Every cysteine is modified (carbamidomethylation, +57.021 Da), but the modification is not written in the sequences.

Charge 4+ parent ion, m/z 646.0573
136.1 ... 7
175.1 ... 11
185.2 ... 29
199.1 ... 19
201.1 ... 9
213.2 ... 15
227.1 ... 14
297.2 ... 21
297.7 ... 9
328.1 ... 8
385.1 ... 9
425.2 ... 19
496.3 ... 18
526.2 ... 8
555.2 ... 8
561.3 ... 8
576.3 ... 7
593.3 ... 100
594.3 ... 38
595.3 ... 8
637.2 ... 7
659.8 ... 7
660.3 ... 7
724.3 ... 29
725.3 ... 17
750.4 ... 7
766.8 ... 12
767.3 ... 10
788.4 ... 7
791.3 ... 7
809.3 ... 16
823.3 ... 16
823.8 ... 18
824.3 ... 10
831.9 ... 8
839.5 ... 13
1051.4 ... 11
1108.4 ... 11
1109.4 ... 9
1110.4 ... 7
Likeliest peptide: LVPEGNYYIHSAEGPDDMPAHIR [99%]
PTMs: none | Mass error: -2.6 ppm | Share of listed intensity explained: 69% | Cleavages seen: 11 of 22 | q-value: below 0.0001 | Protein's organism: Trichodesmium erythraeum | Measured neutral mass: 2580.200 Da | Stretches of unproven order: L1-V2, P3-Y8, H10-S11, A12-E13, P15-D16, P19-A20, H21-I22
Fragment ions:
| m/z | ion |
|---|---|
| 593.3 | y5 |
| 594.3 | y5 13C |
| 185.2 | a2 |
| 724.3 | y6 |
| 297.2 | y5²⁺ |
| 425.2 | y3 |
| 496.3 | y4 or b5 |
| 725.3 | y6 13C |
| 823.3 | y15²⁺ |
| 213.2 | b2 |
| 839.5 | y7 |
| 766.8 | y14²⁺ |
| 175.1 | y1 |
| 1051.4 | y9 |
| 1108.4 | y10 |
| 1109.4 | y10 13C |
| 526.2 | y9²⁺ |
| 555.2 | y10²⁺ |
| 576.3 | y5-NH3 |
| 637.2 | b11²⁺ |
| 136.1 | imm Y |

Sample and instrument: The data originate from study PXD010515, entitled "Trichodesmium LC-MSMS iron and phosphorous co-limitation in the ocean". Sample source (organism): Trichodesmium erythraeum IMS101. Conditions of this sample: strain: IMS101. The peptides come from proteins digested with trypsin. Recorded on Orbitrap Fusion. Fragment masses are of low resolution, good to about 0.5 m/z.